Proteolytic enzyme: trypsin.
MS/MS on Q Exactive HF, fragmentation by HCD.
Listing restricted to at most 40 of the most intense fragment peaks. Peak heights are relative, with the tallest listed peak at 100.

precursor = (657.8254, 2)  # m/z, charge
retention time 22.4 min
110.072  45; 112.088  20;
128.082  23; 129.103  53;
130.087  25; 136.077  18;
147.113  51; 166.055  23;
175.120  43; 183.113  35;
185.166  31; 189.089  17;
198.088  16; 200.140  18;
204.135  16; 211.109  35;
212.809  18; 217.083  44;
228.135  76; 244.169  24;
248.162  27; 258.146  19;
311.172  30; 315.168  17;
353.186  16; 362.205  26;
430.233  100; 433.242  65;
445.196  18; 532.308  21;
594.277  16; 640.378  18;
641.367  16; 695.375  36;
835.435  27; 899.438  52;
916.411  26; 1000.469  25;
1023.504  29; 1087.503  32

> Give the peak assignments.
147.113  y1
248.162  y2
362.205  y3
433.242  y4
532.308  y5
695.375  y6
899.438  y8
228.135  b2
315.168  b3
129.103  y1-18
130.087  y1-17
835.435  y8-64
211.109  b2-17
200.140  a2
189.089  ST internal
136.077  immonium Y

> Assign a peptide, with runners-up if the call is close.
LNSTGM[Oxidation]YVANTK
Chance of being right: 99%

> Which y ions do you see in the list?
y1, y2, y3, y4, y5, y6 and y8.

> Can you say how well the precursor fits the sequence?
With a calculated m/z of 657.8216, the error comes to +5.8 ppm.

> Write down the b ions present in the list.
b2 and b3.

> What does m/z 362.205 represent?
m/z 362.205 is due to y3, that is, the last 3 residues (NTK), charge 1+.